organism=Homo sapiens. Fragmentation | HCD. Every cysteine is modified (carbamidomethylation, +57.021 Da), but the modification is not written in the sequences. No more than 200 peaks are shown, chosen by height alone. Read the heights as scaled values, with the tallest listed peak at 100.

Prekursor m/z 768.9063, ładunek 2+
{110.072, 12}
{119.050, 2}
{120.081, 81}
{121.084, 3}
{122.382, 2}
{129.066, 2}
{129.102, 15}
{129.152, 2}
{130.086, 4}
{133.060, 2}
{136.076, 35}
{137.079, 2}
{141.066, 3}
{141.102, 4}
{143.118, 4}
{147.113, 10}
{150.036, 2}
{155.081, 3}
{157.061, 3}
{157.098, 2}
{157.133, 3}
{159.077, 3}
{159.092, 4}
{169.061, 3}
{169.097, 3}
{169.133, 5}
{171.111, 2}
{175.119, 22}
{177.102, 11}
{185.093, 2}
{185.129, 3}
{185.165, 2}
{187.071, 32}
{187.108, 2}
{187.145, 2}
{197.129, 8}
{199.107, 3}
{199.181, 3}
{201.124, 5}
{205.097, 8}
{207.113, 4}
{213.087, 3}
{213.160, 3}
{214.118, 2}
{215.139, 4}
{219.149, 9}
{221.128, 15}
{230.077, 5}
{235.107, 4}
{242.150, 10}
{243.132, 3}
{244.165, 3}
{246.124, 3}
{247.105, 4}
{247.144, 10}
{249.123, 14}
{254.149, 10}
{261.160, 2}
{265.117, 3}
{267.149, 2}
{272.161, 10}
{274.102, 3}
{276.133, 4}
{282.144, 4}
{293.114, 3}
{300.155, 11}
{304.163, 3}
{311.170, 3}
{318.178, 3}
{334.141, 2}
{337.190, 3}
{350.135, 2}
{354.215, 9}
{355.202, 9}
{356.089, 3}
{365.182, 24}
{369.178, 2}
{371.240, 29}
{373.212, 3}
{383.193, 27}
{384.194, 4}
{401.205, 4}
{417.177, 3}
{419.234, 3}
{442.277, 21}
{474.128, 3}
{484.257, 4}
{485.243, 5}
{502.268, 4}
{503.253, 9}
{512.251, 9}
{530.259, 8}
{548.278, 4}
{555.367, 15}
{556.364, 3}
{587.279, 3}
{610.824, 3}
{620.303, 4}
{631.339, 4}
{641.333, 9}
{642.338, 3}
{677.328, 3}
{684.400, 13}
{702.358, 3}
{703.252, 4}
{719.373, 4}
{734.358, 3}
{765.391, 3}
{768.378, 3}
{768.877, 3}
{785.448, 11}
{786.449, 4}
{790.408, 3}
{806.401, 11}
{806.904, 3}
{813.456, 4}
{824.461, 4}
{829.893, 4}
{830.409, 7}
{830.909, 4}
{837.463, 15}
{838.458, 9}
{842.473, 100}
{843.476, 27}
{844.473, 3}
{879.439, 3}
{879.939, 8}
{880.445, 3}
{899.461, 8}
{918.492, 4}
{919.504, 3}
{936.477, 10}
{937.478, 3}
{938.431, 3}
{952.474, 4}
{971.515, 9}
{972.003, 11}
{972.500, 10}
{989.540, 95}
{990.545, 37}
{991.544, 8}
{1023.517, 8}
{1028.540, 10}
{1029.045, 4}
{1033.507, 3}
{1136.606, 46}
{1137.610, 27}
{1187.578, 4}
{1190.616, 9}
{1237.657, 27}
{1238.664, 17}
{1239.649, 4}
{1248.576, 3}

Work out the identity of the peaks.
175.119: y1 +R
371.240: y3 +PV
442.277: y4 +A
555.367: y5 +L
684.400: y6 +E
785.448: y7 +T
842.473: y8 +G
989.540: y9 +F
1136.606: y10 +F
1237.657: y11 +T
187.071: b2 +EG
300.155: b3 +L
401.205: b4 +T
354.215: y3-NH3
824.461: y8-H2O
610.824: y11-NH3 2+
169.061: b2-H2O
282.144: b3-H2O
383.193: b4-H2O
530.259: b5-H2O
677.328: b6-H2O
734.358: b7-H2O
159.077: a2
272.161: a3
141.102: int. AP-CO
143.118: int. GL-CO
157.133: int. LA-CO
169.097: int. AP
169.133: int. PV-CO
171.111: int. GL
177.102: int. FG-CO
185.129: int. LA
187.145: int. LT-CO
197.129: int. PV
205.097: int. FG
215.139: int. LT
221.128: int. TF-CO
243.132: int. EL
249.123: int. TF
120.081: immonium F
121.084: immonium F isotope
384.194: b4-H2O isotope
786.449: y7 isotope
843.476: y8 isotope
844.473: y8 2nd isotope
990.545: y9 isotope
991.544: y9 2nd isotope
1137.610: y10 isotope
1238.664: y11 isotope

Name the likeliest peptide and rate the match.
EGLTFFGTELAPVR
Match confidence: 0.99

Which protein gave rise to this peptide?
Pre-B-cell leukemia transcription factor-interacting protein 1 (PBXIP1, Q96AQ6), residues 598 to 611.